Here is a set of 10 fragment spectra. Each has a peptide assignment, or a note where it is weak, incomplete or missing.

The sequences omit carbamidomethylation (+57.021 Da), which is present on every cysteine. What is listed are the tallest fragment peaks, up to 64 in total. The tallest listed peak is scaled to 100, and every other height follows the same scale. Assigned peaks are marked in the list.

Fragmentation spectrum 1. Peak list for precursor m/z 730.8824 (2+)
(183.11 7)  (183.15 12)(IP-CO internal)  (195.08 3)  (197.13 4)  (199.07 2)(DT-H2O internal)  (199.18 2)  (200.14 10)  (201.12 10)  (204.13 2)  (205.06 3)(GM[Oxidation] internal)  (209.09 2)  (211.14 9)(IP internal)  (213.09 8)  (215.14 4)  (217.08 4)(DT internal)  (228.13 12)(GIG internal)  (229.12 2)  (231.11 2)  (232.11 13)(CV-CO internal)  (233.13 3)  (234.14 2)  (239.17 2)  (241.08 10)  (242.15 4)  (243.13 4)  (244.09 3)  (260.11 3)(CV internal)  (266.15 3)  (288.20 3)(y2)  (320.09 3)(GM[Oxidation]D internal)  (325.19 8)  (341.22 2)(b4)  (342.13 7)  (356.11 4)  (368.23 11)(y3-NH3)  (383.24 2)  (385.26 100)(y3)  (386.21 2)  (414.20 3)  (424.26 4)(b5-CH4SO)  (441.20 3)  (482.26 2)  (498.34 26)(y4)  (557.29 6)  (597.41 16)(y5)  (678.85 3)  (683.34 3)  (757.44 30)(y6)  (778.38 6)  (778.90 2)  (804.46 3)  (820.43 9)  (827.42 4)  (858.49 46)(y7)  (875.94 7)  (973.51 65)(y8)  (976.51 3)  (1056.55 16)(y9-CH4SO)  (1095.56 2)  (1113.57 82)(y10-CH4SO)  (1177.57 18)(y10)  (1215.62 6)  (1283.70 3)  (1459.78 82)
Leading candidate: LGIGM[Oxidation]DTCVIPLR (almost certain)
Mods: oxidation on M5
Calculated monoisotopic mass: 1459.7527 Da
Intensity explained: 65%
Source protein: Selenide, water dikinase 1 (SEPHS1, P49903)
Residues: 64-76
Observed mass: 1459.750 Da
Residues whose order the peaks leave open: L1-I3, L12-R13

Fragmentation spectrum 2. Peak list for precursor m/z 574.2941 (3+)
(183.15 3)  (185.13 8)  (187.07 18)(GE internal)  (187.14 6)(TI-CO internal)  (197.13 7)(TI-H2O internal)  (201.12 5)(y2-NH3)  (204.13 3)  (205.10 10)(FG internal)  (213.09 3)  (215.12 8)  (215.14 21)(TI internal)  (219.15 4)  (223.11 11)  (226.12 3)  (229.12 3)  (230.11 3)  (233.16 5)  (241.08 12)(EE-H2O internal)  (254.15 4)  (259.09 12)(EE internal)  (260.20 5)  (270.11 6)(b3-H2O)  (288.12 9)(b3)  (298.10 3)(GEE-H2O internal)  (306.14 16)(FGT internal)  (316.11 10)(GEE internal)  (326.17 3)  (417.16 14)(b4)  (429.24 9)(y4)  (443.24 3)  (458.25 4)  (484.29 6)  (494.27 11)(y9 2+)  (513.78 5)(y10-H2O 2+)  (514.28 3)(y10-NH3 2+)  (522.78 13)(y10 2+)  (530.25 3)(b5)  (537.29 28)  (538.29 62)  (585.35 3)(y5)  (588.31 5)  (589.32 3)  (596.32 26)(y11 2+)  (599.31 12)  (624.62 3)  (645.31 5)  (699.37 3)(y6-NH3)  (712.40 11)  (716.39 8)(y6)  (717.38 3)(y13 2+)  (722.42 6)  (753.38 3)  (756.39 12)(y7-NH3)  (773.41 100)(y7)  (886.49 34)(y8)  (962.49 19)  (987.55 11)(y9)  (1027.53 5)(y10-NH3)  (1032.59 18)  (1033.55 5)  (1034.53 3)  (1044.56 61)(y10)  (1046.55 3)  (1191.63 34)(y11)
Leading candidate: TGEEIFGTIGMRPNAK (almost certain)
Mods: none
Calculated monoisotopic mass: 1719.8614 Da
Intensity explained: 65%
Source protein: Protein arginine N-methyltransferase 1 (PRMT1, Q99873)
Residues: 327-342
Observed mass: 1719.860 Da
Residues whose order the peaks leave open: T1-E3, P13-K16

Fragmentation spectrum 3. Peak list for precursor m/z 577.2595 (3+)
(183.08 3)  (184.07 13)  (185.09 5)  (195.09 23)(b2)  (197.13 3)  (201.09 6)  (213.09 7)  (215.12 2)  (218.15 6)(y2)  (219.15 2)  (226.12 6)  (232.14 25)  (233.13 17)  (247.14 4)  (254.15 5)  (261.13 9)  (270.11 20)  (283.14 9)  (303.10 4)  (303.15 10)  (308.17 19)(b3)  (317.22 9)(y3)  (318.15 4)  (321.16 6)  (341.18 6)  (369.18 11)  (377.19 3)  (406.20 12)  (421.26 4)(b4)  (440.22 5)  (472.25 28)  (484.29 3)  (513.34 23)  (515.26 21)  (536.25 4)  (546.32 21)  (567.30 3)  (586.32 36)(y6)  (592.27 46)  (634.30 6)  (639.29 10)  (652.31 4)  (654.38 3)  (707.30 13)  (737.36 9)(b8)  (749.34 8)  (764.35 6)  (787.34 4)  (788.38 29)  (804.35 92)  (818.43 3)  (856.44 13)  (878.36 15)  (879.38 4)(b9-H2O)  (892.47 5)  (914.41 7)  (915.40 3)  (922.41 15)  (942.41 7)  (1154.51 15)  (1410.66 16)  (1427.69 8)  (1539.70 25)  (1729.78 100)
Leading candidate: GHIISDGGCSCPGDVAK (highly likely)
Mods: only the fixed ones
Calculated monoisotopic mass: 1728.7560 Da
Intensity explained: 13%
Source protein: GMP reductase 2 (GMPR2, Q9P2T1)
Residues: 214-230
Observed mass: 1728.757 Da
Residues whose order the peaks leave open: G1-H2, S5-G8, C9-C11, P12-D14, A16-K17

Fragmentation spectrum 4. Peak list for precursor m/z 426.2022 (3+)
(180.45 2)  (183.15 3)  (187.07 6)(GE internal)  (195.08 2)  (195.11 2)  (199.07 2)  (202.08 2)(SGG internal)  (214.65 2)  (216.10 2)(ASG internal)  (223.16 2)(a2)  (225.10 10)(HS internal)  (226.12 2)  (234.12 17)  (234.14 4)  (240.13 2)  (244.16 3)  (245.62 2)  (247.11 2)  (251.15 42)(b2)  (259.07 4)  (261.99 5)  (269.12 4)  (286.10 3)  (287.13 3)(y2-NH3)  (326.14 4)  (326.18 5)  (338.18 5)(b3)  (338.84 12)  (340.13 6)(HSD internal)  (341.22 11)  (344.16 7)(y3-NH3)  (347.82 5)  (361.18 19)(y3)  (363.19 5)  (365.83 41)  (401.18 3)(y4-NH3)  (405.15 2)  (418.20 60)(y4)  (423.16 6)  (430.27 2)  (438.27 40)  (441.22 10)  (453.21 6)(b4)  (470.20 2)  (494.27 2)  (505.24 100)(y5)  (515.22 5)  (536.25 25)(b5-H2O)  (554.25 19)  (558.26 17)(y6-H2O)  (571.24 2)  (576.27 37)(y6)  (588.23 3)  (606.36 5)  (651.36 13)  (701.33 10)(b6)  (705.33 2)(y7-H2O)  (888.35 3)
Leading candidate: IHSDTFASGGER (almost certain)
Mods: none
Calculated monoisotopic mass: 1275.5844 Da
Intensity explained: 59%
Source protein: TGF-beta-activated kinase 1 and MAP3K7-binding protein 1 (TAB1, Q15750)
Residues: 337-348
Observed mass: 1275.585 Da
Residues whose order the peaks leave open: I1-H2, T5-F6, G10-R12

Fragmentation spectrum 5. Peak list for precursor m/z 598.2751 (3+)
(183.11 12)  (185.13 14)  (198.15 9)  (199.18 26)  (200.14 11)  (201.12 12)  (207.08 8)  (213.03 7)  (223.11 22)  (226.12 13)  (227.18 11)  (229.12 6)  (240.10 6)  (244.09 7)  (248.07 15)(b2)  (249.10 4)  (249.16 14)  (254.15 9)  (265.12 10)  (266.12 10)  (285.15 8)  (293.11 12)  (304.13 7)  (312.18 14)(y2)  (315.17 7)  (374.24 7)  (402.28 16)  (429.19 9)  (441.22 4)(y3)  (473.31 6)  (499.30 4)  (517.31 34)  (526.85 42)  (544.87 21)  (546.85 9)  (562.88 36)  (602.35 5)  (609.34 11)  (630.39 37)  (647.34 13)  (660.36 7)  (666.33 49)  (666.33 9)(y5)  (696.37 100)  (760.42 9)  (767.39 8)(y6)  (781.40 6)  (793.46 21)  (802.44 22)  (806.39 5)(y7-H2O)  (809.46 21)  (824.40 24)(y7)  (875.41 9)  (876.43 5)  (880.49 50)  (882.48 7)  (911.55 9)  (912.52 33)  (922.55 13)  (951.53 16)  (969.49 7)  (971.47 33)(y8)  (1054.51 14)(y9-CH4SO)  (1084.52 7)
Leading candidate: SCTVNIM[Oxidation]FGTPQEHR (highly likely)
Mods: oxidation on M7
Calculated monoisotopic mass: 1791.8032 Da
Intensity explained: 12%
Source protein: Nuclear receptor coactivator 5 (NCOA5, Q9HCD5)
Residues: 265-279
Observed mass: 1791.803 Da
Residues whose order the peaks leave open: S1-C2, T3-M7, P11-Q12, H14-R15

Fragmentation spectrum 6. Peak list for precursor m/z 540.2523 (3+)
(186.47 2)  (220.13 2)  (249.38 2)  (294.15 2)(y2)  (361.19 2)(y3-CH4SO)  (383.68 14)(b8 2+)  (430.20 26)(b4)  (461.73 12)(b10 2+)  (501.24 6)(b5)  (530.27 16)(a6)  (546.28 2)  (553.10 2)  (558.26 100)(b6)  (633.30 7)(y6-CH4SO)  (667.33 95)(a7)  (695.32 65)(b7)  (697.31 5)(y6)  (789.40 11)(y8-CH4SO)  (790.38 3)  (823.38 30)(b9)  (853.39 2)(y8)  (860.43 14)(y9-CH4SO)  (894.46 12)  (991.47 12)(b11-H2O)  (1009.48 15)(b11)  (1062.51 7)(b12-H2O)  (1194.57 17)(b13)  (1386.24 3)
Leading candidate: SRADAGHAGVSANMM[Oxidation]K (highly likely) / SRADAGHAGVSANM[Oxidation]MK (less likely)
Mods: oxidation on M15
Calculated monoisotopic mass: 1617.7352 Da
Intensity explained: 94%
Source protein: Spindlin-1 (SPIN1, Q9Y657)
Residues: 13-28
Observed mass: 1617.735 Da
Residues whose order the peaks leave open: S1-D4, A12-N13, M15-K16

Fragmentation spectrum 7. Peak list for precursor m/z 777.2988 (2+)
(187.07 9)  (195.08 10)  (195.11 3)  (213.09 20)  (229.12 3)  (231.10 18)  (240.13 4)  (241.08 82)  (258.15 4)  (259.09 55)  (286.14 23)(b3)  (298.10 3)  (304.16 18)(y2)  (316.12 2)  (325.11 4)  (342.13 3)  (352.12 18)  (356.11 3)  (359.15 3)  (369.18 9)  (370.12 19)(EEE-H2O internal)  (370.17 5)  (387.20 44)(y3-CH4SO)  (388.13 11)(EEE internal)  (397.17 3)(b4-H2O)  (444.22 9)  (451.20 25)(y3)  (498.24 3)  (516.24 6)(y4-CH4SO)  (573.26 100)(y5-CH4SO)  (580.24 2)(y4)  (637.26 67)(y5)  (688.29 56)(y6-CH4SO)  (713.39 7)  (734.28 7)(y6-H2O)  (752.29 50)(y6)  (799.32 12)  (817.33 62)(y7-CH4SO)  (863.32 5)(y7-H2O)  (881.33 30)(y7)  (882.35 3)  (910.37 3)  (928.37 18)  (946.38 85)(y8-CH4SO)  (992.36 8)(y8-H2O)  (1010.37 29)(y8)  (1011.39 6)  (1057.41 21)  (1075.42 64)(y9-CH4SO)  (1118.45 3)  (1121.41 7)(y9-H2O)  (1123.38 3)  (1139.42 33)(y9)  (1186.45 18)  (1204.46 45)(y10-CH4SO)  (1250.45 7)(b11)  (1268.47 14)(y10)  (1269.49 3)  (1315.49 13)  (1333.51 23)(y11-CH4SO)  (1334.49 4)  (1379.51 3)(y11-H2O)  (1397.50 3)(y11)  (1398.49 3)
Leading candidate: GVEEEEEDGEM[Oxidation]RE (almost certain)
Mods: oxidation on M11
Calculated monoisotopic mass: 1552.5835 Da
Intensity explained: 69%
Source protein: Small nuclear ribonucleoprotein F (SNRPF, P62306)
Residues: 74-86
Observed mass: 1552.583 Da
Residues whose order the peaks leave open: G1-V2, R12-E13

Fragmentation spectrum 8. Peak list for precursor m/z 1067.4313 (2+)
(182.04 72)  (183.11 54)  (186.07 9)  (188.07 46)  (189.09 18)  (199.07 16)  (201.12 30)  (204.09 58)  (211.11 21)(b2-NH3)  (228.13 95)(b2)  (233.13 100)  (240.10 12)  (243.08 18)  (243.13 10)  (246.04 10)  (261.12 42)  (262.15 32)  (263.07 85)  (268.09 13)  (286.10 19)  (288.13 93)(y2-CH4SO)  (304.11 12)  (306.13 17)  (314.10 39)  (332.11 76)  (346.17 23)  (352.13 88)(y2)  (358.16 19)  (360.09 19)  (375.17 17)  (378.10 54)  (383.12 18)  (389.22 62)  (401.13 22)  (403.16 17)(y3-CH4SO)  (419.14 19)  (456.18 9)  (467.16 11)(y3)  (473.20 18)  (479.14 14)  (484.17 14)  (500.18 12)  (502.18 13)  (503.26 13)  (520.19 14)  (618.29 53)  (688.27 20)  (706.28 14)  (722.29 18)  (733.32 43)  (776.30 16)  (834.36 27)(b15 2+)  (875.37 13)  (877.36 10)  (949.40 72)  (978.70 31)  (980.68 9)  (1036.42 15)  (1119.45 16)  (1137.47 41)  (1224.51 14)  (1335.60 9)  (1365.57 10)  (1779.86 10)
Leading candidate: LNPYKNDDTDSTSTDDM[Oxidation]W (about even)
Observed mass: 2132.848 Da

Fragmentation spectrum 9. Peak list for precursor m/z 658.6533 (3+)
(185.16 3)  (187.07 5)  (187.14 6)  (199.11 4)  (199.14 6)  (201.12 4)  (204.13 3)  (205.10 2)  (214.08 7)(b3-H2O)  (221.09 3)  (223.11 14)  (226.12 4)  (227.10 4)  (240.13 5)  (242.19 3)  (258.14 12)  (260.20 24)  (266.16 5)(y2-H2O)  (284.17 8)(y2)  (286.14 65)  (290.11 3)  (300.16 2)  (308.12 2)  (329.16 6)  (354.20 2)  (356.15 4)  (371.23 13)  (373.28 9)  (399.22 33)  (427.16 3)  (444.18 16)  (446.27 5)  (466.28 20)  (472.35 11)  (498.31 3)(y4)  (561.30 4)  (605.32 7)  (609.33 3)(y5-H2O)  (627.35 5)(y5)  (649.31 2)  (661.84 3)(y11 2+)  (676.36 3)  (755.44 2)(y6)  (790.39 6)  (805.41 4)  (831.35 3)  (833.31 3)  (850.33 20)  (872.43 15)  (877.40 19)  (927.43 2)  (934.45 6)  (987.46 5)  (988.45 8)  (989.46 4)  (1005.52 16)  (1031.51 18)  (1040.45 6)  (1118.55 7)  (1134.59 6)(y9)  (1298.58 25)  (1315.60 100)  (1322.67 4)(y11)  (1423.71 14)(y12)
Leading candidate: GSSYGVTSTESYKETLHK (highly likely)
Mods: none
Calculated monoisotopic mass: 1972.9378 Da
Intensity explained: 9%
Source protein: RNA-binding protein 10 (RBM10, P98175)
Residues: 903-920
Observed mass: 1972.938 Da
Residues whose order the peaks leave open: G1-V6, S8-T9, E10-Y12, T15-L16, H17-K18

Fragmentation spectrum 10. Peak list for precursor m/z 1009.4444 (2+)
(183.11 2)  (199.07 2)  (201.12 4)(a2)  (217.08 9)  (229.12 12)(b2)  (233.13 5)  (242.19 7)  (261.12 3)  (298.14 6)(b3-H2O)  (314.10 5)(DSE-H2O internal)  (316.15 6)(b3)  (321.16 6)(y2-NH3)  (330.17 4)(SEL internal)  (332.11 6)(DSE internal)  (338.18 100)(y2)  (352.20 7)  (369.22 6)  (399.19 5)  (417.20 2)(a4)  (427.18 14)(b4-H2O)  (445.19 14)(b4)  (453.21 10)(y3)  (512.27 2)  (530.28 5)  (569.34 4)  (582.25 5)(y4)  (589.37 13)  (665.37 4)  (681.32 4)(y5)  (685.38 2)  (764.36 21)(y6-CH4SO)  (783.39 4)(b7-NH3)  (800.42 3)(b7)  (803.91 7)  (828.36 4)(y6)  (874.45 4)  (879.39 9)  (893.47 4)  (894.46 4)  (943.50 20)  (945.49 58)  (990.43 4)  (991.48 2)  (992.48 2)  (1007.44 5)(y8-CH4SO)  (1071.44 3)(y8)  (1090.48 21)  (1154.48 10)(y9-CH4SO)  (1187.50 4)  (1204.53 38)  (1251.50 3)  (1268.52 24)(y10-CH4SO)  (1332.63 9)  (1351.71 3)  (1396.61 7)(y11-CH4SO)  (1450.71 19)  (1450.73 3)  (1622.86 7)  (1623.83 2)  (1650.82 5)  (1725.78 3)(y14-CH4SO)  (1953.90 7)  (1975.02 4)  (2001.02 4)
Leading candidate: LDSELKNM[Oxidation]QDM[Oxidation]VEDYR (almost certain)
Mods: oxidation on M8 and oxidation on M11
Calculated monoisotopic mass: 2016.8769 Da
Intensity explained: 47%
Source protein: Keratin, type II cytoskeletal 1 (KRT1, P04264)
Residues: 252-267
Observed mass: 2016.874 Da
Residues whose order the peaks leave open: L1-D2, L5-N7, Q9-D10, Y15-R16

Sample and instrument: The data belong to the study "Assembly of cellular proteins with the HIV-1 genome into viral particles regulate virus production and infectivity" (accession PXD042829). The sample analysed here came from Homo sapiens. Proteins were proteolysed with trypsin. Instrument = Q Exactive. The software merged each recognised isotope cluster into one peak at charge 1.